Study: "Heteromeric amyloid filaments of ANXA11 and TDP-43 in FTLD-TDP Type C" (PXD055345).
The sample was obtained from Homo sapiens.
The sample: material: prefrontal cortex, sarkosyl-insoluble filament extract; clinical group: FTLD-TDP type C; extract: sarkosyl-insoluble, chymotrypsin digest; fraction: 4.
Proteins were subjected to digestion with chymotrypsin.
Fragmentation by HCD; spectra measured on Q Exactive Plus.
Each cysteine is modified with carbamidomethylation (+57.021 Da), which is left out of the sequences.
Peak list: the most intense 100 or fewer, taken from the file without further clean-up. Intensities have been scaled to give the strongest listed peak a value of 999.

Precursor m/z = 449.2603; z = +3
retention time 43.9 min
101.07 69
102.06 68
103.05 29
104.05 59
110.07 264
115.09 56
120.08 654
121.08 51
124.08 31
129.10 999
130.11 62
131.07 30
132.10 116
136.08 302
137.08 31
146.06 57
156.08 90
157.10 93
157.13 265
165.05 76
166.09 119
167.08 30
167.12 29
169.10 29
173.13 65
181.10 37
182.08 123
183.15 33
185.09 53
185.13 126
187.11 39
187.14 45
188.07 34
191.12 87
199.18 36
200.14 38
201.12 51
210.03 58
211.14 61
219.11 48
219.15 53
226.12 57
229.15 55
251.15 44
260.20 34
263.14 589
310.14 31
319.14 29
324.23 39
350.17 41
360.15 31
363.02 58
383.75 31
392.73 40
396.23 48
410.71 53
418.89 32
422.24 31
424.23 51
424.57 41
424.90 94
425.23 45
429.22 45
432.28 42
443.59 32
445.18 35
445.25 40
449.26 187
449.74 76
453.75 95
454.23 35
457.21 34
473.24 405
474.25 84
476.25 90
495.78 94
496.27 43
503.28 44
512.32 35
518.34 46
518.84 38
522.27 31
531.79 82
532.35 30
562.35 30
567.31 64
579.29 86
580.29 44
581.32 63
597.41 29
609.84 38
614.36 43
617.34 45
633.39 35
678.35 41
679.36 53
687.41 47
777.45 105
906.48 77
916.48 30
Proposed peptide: ALVGVGSEASSKKL, 90%
Formula: C58H104N16O20 | Mass error: -1.6 ppm | Bond coverage: 8 of 13 | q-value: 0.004 | Protein: Cleavage and polyadenylation specificity factor subunit 6 (CPSF6, Q16630) | Organism: Homo sapiens | Order not shown by the fragments: A1-L2, G6-E8, S10-K12
What each peak is: immonium E = 102.06 | y1+ = 132.10 | a2+ = 157.13 | b2-H2O+ = 167.12 | b2+ = 185.13 | y2+ = 260.20 | prec-NH3+++ = 443.59 | prec+++ = 449.26 | y9++ = 453.75 | y10++ = 503.28 | y11++ = 531.79 | y5+ = 562.35 | y12++ = 581.32 | y6+ = 633.39 | y9+ = 906.48